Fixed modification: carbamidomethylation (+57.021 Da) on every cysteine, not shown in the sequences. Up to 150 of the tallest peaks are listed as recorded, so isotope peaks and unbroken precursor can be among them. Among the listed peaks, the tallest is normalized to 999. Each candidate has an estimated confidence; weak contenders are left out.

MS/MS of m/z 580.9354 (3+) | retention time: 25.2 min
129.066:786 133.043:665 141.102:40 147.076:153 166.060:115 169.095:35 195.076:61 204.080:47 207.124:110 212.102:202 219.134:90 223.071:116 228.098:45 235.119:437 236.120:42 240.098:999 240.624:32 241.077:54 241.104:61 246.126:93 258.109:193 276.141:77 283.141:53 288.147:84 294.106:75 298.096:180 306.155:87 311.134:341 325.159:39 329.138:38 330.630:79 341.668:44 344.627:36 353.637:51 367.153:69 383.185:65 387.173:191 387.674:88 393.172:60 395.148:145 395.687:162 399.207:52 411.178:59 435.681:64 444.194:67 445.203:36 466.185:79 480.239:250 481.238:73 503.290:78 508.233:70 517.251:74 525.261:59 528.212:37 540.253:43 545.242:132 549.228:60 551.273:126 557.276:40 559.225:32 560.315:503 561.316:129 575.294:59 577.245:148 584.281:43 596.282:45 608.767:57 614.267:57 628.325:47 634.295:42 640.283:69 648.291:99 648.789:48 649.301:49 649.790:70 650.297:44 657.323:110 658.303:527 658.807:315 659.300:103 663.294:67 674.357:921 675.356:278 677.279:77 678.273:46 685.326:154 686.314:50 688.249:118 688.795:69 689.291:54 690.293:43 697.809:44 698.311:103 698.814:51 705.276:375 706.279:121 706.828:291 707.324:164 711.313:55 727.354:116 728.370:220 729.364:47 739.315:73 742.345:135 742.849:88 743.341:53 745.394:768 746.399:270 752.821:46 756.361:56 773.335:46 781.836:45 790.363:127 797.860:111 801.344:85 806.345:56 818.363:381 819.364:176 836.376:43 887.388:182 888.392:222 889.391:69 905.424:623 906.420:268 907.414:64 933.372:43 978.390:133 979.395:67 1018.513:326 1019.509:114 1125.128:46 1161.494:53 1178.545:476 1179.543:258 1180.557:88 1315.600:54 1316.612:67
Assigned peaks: 240.098 b2-H2O; 674.357 y6; 745.394 y7; 133.043 imm C(cam); 905.424 y8; 658.303 y11^2; 560.315 y5; 1178.545 y10; 235.119 internal-PH; 818.363 b7-H2O; 705.276 b6-H2O; 311.134 b3-H2O; 1018.513 y9; 658.807 y11^2 iso1; 706.828 y12^2; 675.356 y6 iso1; 746.399 y7 iso1; 906.420 y8 iso1; 1179.543 y10 iso1; 888.392 y8-NH3; 728.370 y7-NH3; 258.109 b2; 298.096 internal-HC; 819.364 b7-H2O iso1; 707.324 y12^2 iso1; 395.148 internal-PHC; 742.345 y13^2; 978.390 b8-H2O; 545.242 b5-H2O; 561.316 y5 iso1; 706.279 b6-H2O iso1; 1019.509 y9 iso1; 797.860 y14-NH3^2; 207.124 internal-PH-CO; 657.323 y6-NH3; 698.311 y12-NH3^2; 219.134 y2; 742.849 y13^2 iso1; 306.155 internal-APH; 466.185 internal-APHC; 503.290 y4; 508.233 internal-PHCI; 649.790 y11-NH3^2; 688.795 b12-H2O^2; 889.391 y8-NH3 iso1; 979.395 b8-H2O iso1; 1316.612 y11 iso1; 241.104 b2-H2O iso1; 411.178 internal-HCI; 1315.600 y11; 689.291 b12-H2O^2 iso1; 399.207 internal-ANGR; 698.814 y12-NH3^2 iso1; 353.637 b6-NH3^2; 752.821 b13-H2O^2; 650.297 y11-NH3^2 iso1; 697.809 b12^2; 836.376 b7; 236.120 internal-PH iso1; 141.102 internal-AP-CO; 169.095 internal-AP
Top candidate: EQAPHCICANGRQTV
Posterior probability: 99%
Elemental formula: C69H113N25O24S2; Calculated mass: 1739.7832 Da; Precursor mass error: +0.7 ppm; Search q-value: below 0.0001; Protein's organism: Homo sapiens; Peptide ends: one end was not made by the enzyme

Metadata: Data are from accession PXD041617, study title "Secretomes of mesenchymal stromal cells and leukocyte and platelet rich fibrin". Biological source: Homo sapiens. Sample conditions: material: L-PRF conditioned medium; extract: conditioned medium, 3 kDa ultrafiltration. The digesting enzyme was trypsin. Precursors were fragmented using HCD; instrument: LTQ Orbitrap Elite.